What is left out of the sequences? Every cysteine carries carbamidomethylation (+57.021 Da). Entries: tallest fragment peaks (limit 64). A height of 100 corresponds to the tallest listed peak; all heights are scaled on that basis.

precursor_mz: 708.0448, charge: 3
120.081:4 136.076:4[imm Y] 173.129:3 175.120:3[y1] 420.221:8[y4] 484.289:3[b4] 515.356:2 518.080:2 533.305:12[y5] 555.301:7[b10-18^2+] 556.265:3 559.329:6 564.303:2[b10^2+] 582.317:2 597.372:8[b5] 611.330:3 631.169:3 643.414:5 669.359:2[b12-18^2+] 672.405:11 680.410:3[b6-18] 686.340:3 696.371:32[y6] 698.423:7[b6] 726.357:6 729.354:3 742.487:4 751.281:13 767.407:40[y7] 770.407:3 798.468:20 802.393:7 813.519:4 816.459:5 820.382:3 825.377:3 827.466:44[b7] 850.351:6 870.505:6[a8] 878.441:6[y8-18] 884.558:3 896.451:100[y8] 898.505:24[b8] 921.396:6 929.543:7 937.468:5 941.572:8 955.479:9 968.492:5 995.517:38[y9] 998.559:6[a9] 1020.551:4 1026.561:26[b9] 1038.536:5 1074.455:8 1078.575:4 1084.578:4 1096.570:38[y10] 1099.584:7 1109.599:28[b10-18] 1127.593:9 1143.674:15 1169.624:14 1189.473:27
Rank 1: LRDVLTEAQTVEAYLSSAR (0.99)
Mods: none
Calculated mass: 2121.1066 Da
Share of listed intensity explained: 63%
Bond coverage: 13 of 18
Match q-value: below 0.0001
Protein: Putative transmembrane protein (BN1205_015760, B9Q589)
Location: 246-264
Precursor neutral mass: 2121.113 Da

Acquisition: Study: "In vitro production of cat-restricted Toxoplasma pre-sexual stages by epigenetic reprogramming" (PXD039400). The study's record names Homo sapiens and Toxoplasma gondii RH. Sample details: strain: RH AP2XII-1 mAID / AP2XI-2 mAID; material: infected human foreskin fibroblast cells; genotype: AP2XII-1 and AP2XI-2 conditional double knockdown (auxin-inducible degron); treatment: indole-3-acetic acid (AP2 depletion); time: 48 h; medium: DMEM with 10% fetal bovine serum. The digestion used trypsin. MS instrument: Q Exactive HF.